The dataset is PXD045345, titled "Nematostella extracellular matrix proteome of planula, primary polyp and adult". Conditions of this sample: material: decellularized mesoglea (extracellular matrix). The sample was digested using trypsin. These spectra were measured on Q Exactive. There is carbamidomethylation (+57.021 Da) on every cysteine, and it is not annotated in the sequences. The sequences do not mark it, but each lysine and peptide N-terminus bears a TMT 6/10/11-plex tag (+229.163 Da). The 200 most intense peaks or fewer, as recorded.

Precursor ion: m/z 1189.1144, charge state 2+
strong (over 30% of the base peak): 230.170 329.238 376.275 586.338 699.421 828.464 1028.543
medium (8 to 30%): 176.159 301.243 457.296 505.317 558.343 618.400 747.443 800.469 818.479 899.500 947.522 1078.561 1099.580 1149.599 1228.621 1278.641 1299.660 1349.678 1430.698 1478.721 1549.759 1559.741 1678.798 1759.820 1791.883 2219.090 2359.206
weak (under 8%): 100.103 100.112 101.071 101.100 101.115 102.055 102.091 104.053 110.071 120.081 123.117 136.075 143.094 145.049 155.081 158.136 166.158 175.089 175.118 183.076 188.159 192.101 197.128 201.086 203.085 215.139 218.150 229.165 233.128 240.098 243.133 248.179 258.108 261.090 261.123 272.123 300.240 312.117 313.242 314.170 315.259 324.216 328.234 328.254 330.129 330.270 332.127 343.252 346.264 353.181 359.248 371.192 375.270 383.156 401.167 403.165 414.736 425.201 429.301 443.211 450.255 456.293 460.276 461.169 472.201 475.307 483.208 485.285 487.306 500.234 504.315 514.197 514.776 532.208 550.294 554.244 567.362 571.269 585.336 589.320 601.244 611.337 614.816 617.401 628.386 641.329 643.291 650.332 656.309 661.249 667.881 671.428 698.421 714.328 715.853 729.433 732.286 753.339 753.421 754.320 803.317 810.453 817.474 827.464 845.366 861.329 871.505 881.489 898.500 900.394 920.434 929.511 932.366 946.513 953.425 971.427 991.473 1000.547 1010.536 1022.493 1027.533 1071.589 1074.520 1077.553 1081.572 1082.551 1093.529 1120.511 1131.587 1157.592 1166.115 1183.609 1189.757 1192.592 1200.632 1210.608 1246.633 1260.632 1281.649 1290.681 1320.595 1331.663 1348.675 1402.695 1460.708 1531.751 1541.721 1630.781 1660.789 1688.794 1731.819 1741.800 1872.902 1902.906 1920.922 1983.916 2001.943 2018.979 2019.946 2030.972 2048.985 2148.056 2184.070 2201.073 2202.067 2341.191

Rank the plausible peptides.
{"VQELEAQ[Deamidated]AEAMEAELEK": "99%"}

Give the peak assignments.
Imm-Q = 101.071, Imm-E = 102.055, Imm-M = 104.053, int AM-28 = 175.089, int EA-18 = 183.076, int EA = 201.086, int AM = 203.085, int EL-28 = 215.139, tag ion = 230.170, int QE-18 = 240.098, int EL = 243.133, int QE = 258.108, int ME = 261.090, int AQ[Deamidated]A = 272.123, a1 = 301.243, int EAQ[Deamidated]-18 = 312.117, int LEA = 314.170, b1 = 329.238, int EAQ[Deamidated] = 330.129, int EAM = 332.127, int QEL-18 = 353.181, y1-17 = 359.248, int QEL = 371.192, y1 = 376.275, int EAQ[Deamidated]A = 401.167, int AEAM = 403.165, a2 = 429.301, int ELEA = 443.211, b2 = 457.296, int EAME = 461.169, y2-18 = 487.306, int QELE = 500.234, y2 = 505.317, a3 = 558.343, b3 = 586.338, y3 = 618.400, a4 = 671.428, b4 = 699.421, y4-18 = 729.433, y4 = 747.443, y5-18 = 800.469, b5-18 = 810.453, y5 = 818.479, b5 = 828.464, a6 = 871.505, b6-18 = 881.489, b6 = 899.500, y6-18 = 929.511, y6 = 947.522, a7 = 1000.547, b7-18 = 1010.536, b7 = 1028.543, a8 = 1071.589, y7 = 1078.561, b8-18 = 1081.572, b8-17 = 1082.551, b8 = 1099.580, y8-18 = 1131.587, y8 = 1149.599, a9 = 1200.632, b9-18 = 1210.608, b9 = 1228.621, y9-18 = 1260.632, y9 = 1278.641, b10-18 = 1281.649, b10 = 1299.660, y10-18 = 1331.663, y10 = 1349.678, b11 = 1430.698, y11-18 = 1460.708, y11 = 1478.721, y12-18 = 1531.751, b12-18 = 1541.721, y12 = 1549.759, b12 = 1559.741, b13 = 1630.781, y13-18 = 1660.789, y13 = 1678.798, a14 = 1731.819, b14-18 = 1741.800, b14 = 1759.820, y14 = 1791.883, b15 = 1872.902, y15-18 = 1902.906, y15 = 1920.922, b16 = 2001.943, y16-18 = 2030.972, y16 = 2048.985

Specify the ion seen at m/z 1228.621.
It is b9 at m/z 1228.621: the first 9 residues (VQELEAQAE), charge 1+.

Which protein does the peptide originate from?
Tropomyosin (NEMVEDRAFT_v1g237239, Q6S5G5), residues 204 to 220.

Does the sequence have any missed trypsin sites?
None were missed.

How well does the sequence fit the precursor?
Taking 1189.1141 as the calculated m/z, the error equals +0.3 ppm.